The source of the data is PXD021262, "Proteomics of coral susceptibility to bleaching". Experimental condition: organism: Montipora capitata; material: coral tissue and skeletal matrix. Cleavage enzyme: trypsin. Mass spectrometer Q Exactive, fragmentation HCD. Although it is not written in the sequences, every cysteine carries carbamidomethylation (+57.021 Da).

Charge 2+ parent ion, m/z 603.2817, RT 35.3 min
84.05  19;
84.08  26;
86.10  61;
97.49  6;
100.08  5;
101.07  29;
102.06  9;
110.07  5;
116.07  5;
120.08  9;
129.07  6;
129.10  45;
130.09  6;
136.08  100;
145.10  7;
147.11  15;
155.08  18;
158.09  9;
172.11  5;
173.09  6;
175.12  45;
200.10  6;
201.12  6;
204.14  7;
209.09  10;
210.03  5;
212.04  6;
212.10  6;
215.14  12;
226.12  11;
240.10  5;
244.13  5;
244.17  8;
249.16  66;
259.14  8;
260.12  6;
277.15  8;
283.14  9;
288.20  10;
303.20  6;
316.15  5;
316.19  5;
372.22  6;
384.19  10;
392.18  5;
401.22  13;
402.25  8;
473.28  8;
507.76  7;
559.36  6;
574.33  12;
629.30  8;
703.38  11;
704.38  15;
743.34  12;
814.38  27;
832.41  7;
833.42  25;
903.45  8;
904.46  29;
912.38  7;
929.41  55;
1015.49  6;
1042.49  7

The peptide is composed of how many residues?
The peptide is 10 residues long.

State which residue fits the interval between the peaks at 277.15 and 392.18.
Peak-to-peak difference 115.03; matches aspartate (D), residue mass 115.03.

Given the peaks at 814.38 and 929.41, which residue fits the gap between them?
Gap 115.03: aspartate (D), residue mass 115.03.

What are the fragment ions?
175.12 [y1+], 401.22 [y3+], 629.30 [y5+], 743.34 [y6+], 814.38 [y7+], 929.41 [y8+], 1042.49 [y9+], 277.15 [b2+], 392.18 [b3+], 158.09 [y1-NH3+], 384.19 [y3-NH3+], 912.38 [y8-NH3+], 249.16 [a2+], 212.10 [int NP], 84.05 [imm E-H2O], 86.10 [imm L/I], 102.06 [imm E], 136.08 [imm Y]

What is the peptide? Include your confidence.
YIDANNNPER, 0.99

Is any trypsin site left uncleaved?
Missed sites: 0.

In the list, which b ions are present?
b2 and b3.